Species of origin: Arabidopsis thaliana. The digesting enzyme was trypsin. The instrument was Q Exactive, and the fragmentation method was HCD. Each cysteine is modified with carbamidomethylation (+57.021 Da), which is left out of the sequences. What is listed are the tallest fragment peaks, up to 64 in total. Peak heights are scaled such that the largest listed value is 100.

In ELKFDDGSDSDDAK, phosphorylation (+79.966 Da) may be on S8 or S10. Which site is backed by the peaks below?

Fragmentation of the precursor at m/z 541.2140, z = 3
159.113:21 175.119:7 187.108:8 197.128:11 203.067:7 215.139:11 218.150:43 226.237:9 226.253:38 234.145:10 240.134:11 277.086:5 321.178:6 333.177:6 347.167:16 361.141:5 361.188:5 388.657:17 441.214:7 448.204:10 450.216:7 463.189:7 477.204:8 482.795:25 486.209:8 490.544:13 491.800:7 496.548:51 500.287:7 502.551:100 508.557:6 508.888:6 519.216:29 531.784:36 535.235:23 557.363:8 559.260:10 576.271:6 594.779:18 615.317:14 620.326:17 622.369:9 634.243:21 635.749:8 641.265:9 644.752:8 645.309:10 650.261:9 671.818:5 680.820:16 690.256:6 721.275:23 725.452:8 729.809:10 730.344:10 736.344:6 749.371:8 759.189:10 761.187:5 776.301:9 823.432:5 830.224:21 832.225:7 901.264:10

ELKFDDGS[+79.9663]DSDDAK, with S8 as the site. When tested against y5 at 535.235 and y6 at 650.261, the placement at S8 holds and the placement at S10 does not.

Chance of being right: 0.99
Annotation:
| m/z | ion |
|---|---|
| 218.150 | y2 |
| 535.235 | y5 |
| 388.657 | y8-H3PO4^2 |
| 615.317 | b5-H2O |
| 215.139 | a2 |
| 448.204 | y4 |
| 730.344 | b6-H2O |
| 776.301 | y8-H3PO4 |
| 641.265 | y12-H3PO4^2 |
| 650.261 | y6 |
| 500.287 | b4-H2O |
| 690.256 | y12^2 |
| 333.177 | y3 |
| 508.888 | precursor-H3PO4^3 13C |
| 508.557 | precursor-H3PO4^3 |